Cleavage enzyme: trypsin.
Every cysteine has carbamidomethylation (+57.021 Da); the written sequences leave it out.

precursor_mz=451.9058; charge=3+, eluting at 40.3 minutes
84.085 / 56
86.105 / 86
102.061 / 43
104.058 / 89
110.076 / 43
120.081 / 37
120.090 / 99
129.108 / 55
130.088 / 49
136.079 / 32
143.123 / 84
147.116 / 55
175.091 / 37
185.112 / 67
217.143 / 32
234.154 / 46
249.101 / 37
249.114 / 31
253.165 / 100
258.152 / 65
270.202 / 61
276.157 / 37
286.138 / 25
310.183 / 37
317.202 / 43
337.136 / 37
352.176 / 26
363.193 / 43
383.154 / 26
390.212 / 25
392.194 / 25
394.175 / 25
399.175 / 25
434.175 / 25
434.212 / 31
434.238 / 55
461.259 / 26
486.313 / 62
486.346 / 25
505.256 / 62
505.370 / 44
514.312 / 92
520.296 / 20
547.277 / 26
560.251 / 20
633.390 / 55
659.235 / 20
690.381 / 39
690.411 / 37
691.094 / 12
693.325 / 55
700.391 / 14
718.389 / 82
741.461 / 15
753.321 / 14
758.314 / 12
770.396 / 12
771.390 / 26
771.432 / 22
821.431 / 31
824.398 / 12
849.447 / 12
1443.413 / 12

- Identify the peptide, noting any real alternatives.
  LRPFFGMAASEK (confidence 99%)

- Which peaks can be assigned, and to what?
  b2-NH3 (253.165), b4 (514.312), b6 (718.389), y2-H2O (258.152), a4 (486.313), y5 (505.256), b2 (270.202), y1 (147.116), y7 (693.325), y1-NH3 (130.088), y3 (363.193), imm(F) (120.081), y2 (276.157), a6 (690.411), y4 (434.212), int PFF (392.194), b6-H2O (700.391), b7 (849.447)

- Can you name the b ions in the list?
  b2, b4, b6 and b7.